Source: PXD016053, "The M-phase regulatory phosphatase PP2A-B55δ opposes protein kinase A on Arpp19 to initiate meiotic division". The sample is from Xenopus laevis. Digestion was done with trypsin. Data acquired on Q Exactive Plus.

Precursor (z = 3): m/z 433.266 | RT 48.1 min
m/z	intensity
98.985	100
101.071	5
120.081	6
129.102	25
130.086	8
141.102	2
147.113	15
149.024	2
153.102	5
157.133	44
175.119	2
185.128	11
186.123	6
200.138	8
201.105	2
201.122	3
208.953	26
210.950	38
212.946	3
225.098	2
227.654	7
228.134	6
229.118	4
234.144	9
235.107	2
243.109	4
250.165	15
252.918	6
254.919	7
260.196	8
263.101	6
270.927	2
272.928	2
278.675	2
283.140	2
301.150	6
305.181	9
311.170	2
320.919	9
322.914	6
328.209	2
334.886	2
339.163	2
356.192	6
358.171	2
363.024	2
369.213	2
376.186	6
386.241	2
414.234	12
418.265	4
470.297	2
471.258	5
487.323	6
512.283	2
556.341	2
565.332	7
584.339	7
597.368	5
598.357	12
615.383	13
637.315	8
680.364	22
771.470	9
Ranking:
1. GKDLIGVQNILK: low
2. GKDLIGVQNLLK: low
Mass alone cannot separate the I and L versions.
Fragment assignments, taking the likeliest candidate: 129.10 is y1-H2O; 147.11 is y1; 615.38 is y5; 414.23 is b4; 598.36 is y5-NH3; 771.47 is y7; 130.09 is y1-NH3; 260.20 is y2; 584.34 is b6; 487.32 is y4; 186.12 is b2; 301.15 is b3; 101.07 is Imm-Q; 283.14 is b3-H2O; 470.30 is y4-NH3; 556.34 is a6; 386.24 is y7^2